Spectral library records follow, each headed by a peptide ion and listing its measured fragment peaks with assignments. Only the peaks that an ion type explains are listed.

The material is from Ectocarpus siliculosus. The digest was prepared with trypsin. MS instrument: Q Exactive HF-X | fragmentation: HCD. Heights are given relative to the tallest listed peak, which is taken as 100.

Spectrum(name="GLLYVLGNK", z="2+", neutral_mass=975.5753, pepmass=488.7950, peaks=[
    (72.082, 19.8, "Imm-V"),
    (84.081, 26.9, "Imm-K-NH3"),
    (86.097, 100.0, "Imm-L/I"),
    (129.102, 58.4, "y1-H2O"),
    (130.087, 9.5, "y1-NH3"),
    (136.076, 10.0, "Imm-Y"),
    (143.118, 34.7, "a2"),
    (147.113, 14.4, "y1"),
    (171.113, 26.3, "b2"),
    (261.158, 4.0, "y2"),
    (318.178, 11.8, "y3"),
    (431.262, 13.0, "y4"),
    (530.330, 13.0, "y5"),
    (693.392, 13.8, "y6"),
    (806.478, 6.2, "y7")
])
Confidence: near certain

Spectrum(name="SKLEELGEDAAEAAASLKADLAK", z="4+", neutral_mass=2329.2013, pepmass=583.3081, peaks=[
    (201.123, 38.8, "y2-NH3"),
    (302.098, 22.4, "int GED"),
    (485.285, 81.1, "y10-H2O++"),
    (517.297, 23.5, "y5"),
    (529.815, 57.5, "y11++"),
    (594.333, 100.0, "y12++"),
    (629.856, 90.1, "y13++"),
    (645.385, 24.5, "y6"),
    (665.367, 27.1, "y14++"),
    (700.382, 29.3, "b6"),
    (722.885, 35.3, "y15++"),
    (757.398, 33.0, "b7"),
    (845.503, 32.6, "y8"),
    (916.539, 36.5, "y9"),
    (987.576, 29.0, "y10"),
    (1058.603, 32.4, "y11")
])
Confidence: near certain

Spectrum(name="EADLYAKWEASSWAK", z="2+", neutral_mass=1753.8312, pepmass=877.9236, peaks=[
    (129.102, 100.0, "y1-H2O"),
    (130.086, 36.7, "y1-NH3"),
    (136.076, 48.9, "Imm-Y"),
    (147.113, 66.5, "y1"),
    (159.092, 62.4, "Imm-W"),
    (200.139, 22.2, "y2-H2O"),
    (201.124, 22.8, "y2-NH3"),
    (218.150, 60.4, "y2"),
    (298.104, 48.3, "b3-H2O"),
    (300.156, 21.7, "int ADL"),
    (316.113, 88.2, "b3"),
    (401.206, 25.8, "a4"),
    (411.187, 22.9, "b4-H2O"),
    (429.198, 43.3, "b4"),
    (491.264, 19.4, "y4"),
    (574.250, 19.3, "b5-H2O"),
    (592.262, 28.7, "b5"),
    (649.331, 51.3, "y6"),
    (663.294, 22.1, "b6"),
    (720.368, 40.1, "y12++"),
    (777.880, 18.0, "y13++"),
    (778.373, 59.0, "y7"),
    (868.914, 62.1, "precursor-H2O++"),
    (869.414, 78.1, "precursor-NH3++"),
    (946.439, 17.9, "y8-H2O"),
    (964.452, 90.3, "y8"),
    (977.466, 23.9, "b8"),
    (1092.543, 67.6, "y9"),
    (1163.587, 71.4, "y10"),
    (1326.649, 46.5, "y11")
])
Confidence: near certain

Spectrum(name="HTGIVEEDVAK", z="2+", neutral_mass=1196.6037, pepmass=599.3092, peaks=[
    (84.082, 16.7, "Imm-K-NH3"),
    (86.097, 12.0, "Imm-L/I"),
    (102.055, 3.4, "Imm-E"),
    (110.072, 100.0, "Imm-H"),
    (129.103, 46.1, "y1-H2O"),
    (130.087, 12.6, "y1-NH3"),
    (131.082, 6.9, "int TG-CO"),
    (147.113, 35.9, "y1"),
    (159.076, 6.4, "int TG"),
    (200.140, 6.6, "y2-H2O"),
    (211.120, 11.0, "a2"),
    (218.150, 31.6, "y2"),
    (221.103, 3.8, "b2-H2O"),
    (239.114, 50.1, "b2"),
    (241.083, 6.0, "int EE-H2O"),
    (259.093, 9.0, "int EE"),
    (296.135, 4.0, "b3"),
    (317.219, 15.0, "y3"),
    (409.220, 9.6, "b4"),
    (432.247, 6.8, "y4"),
    (473.189, 4.2, "int VEED"),
    (508.292, 7.6, "b5"),
    (561.289, 6.0, "y5"),
    (590.304, 75.2, "precursor-H2O++"),
    (637.332, 6.0, "b6"),
    (690.329, 7.4, "y6"),
    (789.400, 12.0, "y7"),
    (863.386, 12.0, "b8-H2O"),
    (881.402, 20.5, "b8"),
    (959.507, 28.7, "y9"),
    (962.451, 7.7, "b9-H2O"),
    (980.472, 8.4, "b9"),
    (1033.497, 6.4, "b10-H2O"),
    (1051.504, 6.1, "b10"),
    (1060.556, 21.3, "y10")
])
Confidence: near certain